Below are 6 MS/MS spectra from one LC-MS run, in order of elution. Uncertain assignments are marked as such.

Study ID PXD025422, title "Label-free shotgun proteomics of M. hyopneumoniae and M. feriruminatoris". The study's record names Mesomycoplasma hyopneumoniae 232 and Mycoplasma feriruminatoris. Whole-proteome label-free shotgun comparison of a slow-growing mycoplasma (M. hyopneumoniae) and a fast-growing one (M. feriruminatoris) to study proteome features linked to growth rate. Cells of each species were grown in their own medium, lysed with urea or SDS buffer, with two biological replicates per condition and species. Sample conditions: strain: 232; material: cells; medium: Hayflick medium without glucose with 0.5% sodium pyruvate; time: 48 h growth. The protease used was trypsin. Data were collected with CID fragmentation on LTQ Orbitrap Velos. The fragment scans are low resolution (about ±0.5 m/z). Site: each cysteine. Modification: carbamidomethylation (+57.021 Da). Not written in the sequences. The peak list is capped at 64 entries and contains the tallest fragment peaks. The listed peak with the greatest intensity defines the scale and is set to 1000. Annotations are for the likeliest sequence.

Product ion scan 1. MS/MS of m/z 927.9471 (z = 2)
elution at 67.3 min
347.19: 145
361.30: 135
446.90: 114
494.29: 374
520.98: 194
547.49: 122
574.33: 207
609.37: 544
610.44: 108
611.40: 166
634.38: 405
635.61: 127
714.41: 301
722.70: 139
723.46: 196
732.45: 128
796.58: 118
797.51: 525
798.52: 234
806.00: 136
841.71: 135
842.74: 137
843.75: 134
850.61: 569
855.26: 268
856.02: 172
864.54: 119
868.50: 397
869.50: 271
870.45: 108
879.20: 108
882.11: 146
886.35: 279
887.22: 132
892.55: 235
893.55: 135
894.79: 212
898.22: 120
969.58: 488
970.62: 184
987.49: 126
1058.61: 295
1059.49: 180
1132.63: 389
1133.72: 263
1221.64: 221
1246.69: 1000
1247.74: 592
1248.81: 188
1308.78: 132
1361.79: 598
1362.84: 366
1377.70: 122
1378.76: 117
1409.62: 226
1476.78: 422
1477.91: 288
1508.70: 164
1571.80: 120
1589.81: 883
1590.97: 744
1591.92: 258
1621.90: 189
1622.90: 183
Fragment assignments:
347.19  y3
547.49  y5
634.38  y6
797.51  y7
868.50  y8
969.58  y9
1132.63  y10
1246.69  y11
1361.79  y12
1476.78  y13
1589.81  y14
494.29  b4
609.37  b5
723.46  b6
886.35  b7
987.49  b8
1058.61  b9
1221.64  b10
611.40  b10++
1508.70  b13
1621.90  b14
1571.80  y14-H2O
361.30  b3-H2O
1377.70  b12-H2O
610.44  b5 M+1
798.52  y7 M+1
869.50  y8 M+1
887.22  b7 M+1
970.62  y9 M+1
1059.49  b9 M+1
1133.72  y10 M+1
1247.74  y11 M+1
1362.84  y12 M+1
1378.76  b12-H2O M+1
1477.91  y13 M+1
1590.97  y14 M+1
1622.90  b14 M+1
Candidates, best first:
  HQLDN(deam)NYTAYSSILSK (90%)
  HQLDNN(deam)YTAYSSILSK (5%)
Precursor error: +0.0 ppm

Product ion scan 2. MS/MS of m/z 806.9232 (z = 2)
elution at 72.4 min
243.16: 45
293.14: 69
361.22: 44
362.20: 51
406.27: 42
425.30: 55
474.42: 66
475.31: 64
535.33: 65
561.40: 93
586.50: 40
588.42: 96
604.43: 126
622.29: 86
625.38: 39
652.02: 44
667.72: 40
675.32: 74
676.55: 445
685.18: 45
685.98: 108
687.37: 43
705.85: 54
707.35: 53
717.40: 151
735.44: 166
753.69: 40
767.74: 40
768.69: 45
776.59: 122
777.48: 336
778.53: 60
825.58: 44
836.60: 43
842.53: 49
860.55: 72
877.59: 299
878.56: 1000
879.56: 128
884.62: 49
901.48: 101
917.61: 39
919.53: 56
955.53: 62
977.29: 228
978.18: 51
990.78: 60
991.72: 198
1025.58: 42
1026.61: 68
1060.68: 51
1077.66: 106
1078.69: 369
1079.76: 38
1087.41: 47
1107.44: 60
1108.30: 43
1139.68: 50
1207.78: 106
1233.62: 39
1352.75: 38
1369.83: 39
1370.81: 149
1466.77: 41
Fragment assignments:
361.22  y3
474.42  y4
561.40  y5
676.55  y6
777.48  y7
878.56  y8
991.72  y9
1078.69  y10
1207.78  y11
1370.81  y12
685.98  y12++
406.27  b3
535.33  b4
622.29  b5
735.44  b6
836.60  b7
1139.68  b10
1466.77  b13
860.55  y8-H2O
1060.68  y10-H2O
1352.75  y12-H2O
717.40  b6-H2O
919.53  b8-H2O
707.35  a6
604.43  b5-H2O or y11++
778.53  y7 M+1
879.56  y8 M+1
1079.76  y10 M+1
Candidates, best first:
  IEYESITTN(deam)SLTIK (95%)
Precursor error: +4.7 ppm

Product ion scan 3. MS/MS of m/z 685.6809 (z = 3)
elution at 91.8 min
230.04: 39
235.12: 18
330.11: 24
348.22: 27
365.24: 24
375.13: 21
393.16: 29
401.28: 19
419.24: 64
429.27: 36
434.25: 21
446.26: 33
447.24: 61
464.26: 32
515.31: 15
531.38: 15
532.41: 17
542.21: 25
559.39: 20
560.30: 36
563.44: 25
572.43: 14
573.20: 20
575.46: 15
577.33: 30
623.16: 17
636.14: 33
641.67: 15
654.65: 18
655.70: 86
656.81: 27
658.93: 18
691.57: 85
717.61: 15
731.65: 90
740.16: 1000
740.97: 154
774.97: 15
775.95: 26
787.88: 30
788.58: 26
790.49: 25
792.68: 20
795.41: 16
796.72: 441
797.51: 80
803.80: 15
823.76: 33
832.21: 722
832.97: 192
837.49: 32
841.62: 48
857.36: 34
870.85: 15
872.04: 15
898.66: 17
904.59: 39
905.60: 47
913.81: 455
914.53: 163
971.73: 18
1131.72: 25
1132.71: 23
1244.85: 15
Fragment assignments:
434.25  y3
563.44  y4
790.49  y6
1131.72  y9
691.57  y11++
740.16  y12++
796.72  y13++
832.21  y14++
913.81  y15++
230.04  b2
393.16  b3
464.26  b4
577.33  b5
375.13  b3-H2O
446.26  b4-H2O
447.24  b4-NH3
559.39  b5-H2O
560.30  b5-NH3
365.24  a3
Candidates, best first:
  NN(deam)YAIPHININNLEWTK (70%)
  N(deam)NYAIPHININNLEWTK (30%)

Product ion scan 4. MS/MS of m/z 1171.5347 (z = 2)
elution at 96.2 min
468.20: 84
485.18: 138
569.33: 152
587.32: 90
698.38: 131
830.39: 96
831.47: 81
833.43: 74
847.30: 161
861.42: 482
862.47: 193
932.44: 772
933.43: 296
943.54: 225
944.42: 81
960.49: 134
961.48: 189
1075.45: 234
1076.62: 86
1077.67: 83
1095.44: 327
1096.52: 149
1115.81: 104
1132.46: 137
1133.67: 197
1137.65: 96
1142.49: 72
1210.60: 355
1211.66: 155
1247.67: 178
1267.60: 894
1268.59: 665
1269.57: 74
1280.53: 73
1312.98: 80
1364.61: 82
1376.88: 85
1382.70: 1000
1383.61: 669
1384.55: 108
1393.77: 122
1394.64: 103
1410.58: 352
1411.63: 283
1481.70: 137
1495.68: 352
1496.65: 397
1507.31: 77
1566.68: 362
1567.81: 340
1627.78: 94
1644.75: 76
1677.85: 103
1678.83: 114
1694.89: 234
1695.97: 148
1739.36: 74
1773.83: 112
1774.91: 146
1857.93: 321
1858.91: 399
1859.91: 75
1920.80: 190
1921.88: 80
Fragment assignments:
569.33  y5
698.38  y6
861.42  y7
932.44  y8
1095.44  y9
1210.60  y10
1267.60  y11
1382.70  y12
1495.68  y13
1566.68  y14
1694.89  y15
1857.93  y16
485.18  b4
847.30  b7
960.49  b8
1075.45  b9
1132.46  b10
1247.67  b11
1410.58  b12
1481.70  b13
1644.75  b14
1773.83  b15
1920.80  b16
1364.61  y12-H2O
468.20  b4-NH3
830.39  b7-NH3
943.54  b8-NH3
1627.78  b14-NH3
862.47  y7 M+1
933.43  y8 M+1
944.42  b8-NH3 M+1
1076.62  b9 M+1
1096.52  y9 M+1
1211.66  y10 M+1
1268.59  y11 M+1
1383.61  y12 M+1
1411.63  b12 M+1
1496.65  y13 M+1
1567.81  y14 M+1
1695.97  y15 M+1
1774.91  b15 M+1
1858.91  y16 M+1
1921.88  b16 M+1
Candidates, best first:
  NQEIYQALDGN(deam)YAYEFGAFK (98%)
Precursor error: +0.4 ppm

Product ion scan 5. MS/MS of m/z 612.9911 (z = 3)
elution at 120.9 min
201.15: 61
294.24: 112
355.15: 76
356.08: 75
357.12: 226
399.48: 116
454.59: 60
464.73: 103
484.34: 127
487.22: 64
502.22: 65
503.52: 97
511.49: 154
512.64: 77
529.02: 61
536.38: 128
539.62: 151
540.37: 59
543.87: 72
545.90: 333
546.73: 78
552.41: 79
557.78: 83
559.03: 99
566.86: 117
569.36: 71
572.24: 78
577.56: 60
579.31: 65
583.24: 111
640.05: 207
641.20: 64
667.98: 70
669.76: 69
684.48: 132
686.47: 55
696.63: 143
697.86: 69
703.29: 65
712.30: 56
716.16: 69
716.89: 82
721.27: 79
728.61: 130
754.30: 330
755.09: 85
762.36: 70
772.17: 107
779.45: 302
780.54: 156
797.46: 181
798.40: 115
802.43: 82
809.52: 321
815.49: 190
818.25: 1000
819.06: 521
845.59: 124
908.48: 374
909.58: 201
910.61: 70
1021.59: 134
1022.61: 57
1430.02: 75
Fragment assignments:
294.24  y2
536.38  y4
779.45  y6
908.48  y7
1021.59  y8
511.49  y8++
667.98  y11++
818.25  y14++
201.15  b2
502.22  b5
815.49  b8
464.73  b9++
772.17  b14++
845.59  b15++
762.36  y6-NH3
559.03  y9-H2O++
809.52  y14-H2O++
484.34  b5-H2O
684.48  b7-H2O
797.46  b8-H2O
399.48  b8-H2O++
780.54  y6 M+1
798.40  b8-H2O M+1
909.58  y7 M+1
1022.61  y8 M+1
Candidates, best first:
  SISDVISILEDQELFK as its M+1 isotope (99%)

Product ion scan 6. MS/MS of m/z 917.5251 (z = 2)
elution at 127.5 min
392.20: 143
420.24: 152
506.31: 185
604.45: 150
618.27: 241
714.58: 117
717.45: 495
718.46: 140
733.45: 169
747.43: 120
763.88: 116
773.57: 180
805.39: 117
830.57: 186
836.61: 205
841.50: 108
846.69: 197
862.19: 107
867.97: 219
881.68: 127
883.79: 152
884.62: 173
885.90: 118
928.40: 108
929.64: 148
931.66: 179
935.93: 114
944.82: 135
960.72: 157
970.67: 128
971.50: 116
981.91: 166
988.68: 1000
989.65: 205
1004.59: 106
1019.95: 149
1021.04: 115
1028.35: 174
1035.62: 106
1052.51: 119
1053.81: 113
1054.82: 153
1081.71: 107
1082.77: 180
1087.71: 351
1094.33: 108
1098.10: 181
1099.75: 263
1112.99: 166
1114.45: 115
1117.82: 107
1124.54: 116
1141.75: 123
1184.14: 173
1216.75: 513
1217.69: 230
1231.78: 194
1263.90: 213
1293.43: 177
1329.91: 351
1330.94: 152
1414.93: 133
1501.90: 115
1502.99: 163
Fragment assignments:
420.24  y4
604.45  y6
717.45  y7
830.57  y8
931.66  y9
988.68  y10
1087.71  y11
1216.75  y12
1329.91  y13
392.20  b3
618.27  b5
747.43  b6
1004.59  b9
1117.82  b10
1414.93  b13
1501.90  b14
970.67  y10-H2O
1099.75  b10-H2O
718.46  y7 M+1
989.65  y10 M+1
1217.69  y12 M+1
1330.94  y13 M+1
Candidates, best first:
  YIDIIEVGTILLASEGK (90%)
Precursor error: +12.1 ppm